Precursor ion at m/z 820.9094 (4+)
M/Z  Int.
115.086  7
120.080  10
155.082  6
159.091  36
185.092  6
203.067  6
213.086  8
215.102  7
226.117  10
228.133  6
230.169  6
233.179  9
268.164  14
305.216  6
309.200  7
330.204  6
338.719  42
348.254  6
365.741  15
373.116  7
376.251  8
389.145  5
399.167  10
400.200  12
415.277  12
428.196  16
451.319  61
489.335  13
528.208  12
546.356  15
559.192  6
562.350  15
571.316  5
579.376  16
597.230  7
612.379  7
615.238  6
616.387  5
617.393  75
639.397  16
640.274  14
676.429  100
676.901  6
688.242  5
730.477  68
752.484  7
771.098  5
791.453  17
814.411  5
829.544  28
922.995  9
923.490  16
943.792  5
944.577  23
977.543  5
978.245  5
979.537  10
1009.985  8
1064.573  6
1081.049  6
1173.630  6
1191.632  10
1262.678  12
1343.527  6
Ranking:
1. (tmtpro)-ALGALVDSC(cam)APGLC(cam)PDWESWDPQK(tmtpro), 0.99
PTMs: a TMTpro tag on the N-terminus, carbamidomethylation on C9, carbamidomethylation on C14 and a TMTpro tag on K24
Chemical formula: C133[13C]14H224N32[15N]4O44S2
Calculated monoisotopic mass: 3279.6190 Da
Explained intensity: 77%
Cleavages seen: 15 of 23
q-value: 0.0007
Organism: Homo sapiens
Neutral mass: 3279.608 Da
Residues the ladder does not order: S8-C9, P11-E18
Peak identities: internal-PG 155.082 | W immonium 159.091 | internal-PD-CO 185.092 | internal-DS 203.067 | internal-PD 213.086 | internal-VD 215.102 | internal-PQ 226.117 | internal-PGL 268.164 | intact tag 305.216 | y3-NH3++ 330.204 | y3++ 338.719 | a1 348.254 | internal-C(cam)PD 373.116 | b1 376.251 | internal-SWD 389.145 | internal-PDW 399.167 | internal-PGLC(cam) 428.196 | y1 451.319 | b2 489.335 | internal-PDWE 528.208 | b3 546.356 | internal-C(cam)PDW 559.192 | y2-NH3 562.350 | y2 579.376 | internal-PDWES 615.238 | b4 617.393 | internal-PGLC(cam)PD 640.274 | y3 676.429 | b5 730.477 | y4 791.453 | b6 829.544 | b7 944.577 | y5 977.543 | y14++ 1009.985 | y6 1064.573 | b9-H2O 1173.630 | b9 1191.632 | b10 1262.678

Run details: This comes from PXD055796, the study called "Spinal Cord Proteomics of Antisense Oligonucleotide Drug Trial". The sample was obtained from Homo sapiens. Sample conditions: run type: fraction series; material: spinal cord tissue; extract: high-pH reversed-phase peptide fraction; fraction: 87. enzyme=trypsin. Spectra were acquired by HCD fragmentation; the instrument was Orbitrap Astral.